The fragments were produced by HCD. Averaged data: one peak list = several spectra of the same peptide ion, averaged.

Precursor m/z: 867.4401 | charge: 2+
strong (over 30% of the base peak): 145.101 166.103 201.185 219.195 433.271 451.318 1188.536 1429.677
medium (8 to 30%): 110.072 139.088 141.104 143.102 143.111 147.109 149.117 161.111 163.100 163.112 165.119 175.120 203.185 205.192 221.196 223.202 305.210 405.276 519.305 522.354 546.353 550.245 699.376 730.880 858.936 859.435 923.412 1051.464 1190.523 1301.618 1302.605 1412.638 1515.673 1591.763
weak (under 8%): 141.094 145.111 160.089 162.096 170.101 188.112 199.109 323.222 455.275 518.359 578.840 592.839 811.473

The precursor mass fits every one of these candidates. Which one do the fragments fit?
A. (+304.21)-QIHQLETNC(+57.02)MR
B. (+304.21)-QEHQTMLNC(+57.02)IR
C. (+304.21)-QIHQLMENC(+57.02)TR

C - (+304.21)-QIHQLMENC(+57.02)TR. Number of matched b and y ions: 8 for A, 4 for B and 10 for C.

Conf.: 99%
Marked peaks:
110.072 → immonium H
175.120 → y1
305.210 → cleaved tag
405.276 → a1
433.271 → b1
518.359 → a2
519.305 → b6-H2O^2+
546.353 → b2
550.245 → y4
592.839 → b7^2+
811.473 → b4
858.936 → p-NH3^2+
859.435 → p-NH3^2+ M+1
923.412 → y7
1051.464 → y8
1188.536 → y9
1301.618 → y10
1302.605 → y10 M+1